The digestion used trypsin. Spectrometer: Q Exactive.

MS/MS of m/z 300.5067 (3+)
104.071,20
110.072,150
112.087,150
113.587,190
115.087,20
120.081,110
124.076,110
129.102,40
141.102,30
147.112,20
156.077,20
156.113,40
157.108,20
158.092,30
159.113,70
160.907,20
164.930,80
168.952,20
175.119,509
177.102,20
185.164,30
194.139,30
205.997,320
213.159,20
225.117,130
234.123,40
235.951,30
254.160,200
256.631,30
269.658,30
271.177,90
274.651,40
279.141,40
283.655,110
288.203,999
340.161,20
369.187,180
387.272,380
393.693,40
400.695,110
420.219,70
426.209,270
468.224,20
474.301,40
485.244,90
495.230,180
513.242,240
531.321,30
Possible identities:
1. RPDGSVIR | 99%
Error: -0.2 ppm
Explained intensity: 64%
Bonds covered: 6 of 7
Measured neutral mass: 898.498 Da
Fragment assignments:
imm R-NH3 112.09
y1-H2O 157.11
y1-NH3 158.09
y1 175.12
VI-CO internal 185.16
y3++ 194.14
VI internal 213.16
b2 254.16
y2-NH3 271.18
y2 288.20
b3 369.19
y3 387.27
b4 426.21
y4 474.30
a5 485.24
b5-H2O 495.23
b5 513.24
y5 531.32